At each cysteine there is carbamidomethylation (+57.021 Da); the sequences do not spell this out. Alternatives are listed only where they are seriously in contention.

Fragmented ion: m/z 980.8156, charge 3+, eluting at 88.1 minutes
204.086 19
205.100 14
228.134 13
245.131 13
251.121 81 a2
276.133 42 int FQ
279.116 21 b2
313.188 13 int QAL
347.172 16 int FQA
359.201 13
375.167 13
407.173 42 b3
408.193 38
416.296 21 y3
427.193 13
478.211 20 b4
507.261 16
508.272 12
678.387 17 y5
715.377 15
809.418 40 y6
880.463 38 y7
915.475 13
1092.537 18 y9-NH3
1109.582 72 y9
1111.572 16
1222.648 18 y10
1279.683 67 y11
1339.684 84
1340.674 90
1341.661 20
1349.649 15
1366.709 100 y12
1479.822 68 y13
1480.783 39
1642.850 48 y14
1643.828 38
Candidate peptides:
- MFQALEENTSFYLSGIQTAMFDLKR	99%
Modified residues: none | Elemental formula: C132H202N32O40S2 | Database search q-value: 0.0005 | Order not shown by the fragments: M1-F2, L5-F11, Q17-T18, F21-D22, L23-R25

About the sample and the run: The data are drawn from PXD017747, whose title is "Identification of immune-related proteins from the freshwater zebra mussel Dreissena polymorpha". The biological material was derived from Dreissena polymorpha. enzyme=trypsin. Analysis was carried out on Q Exactive HF.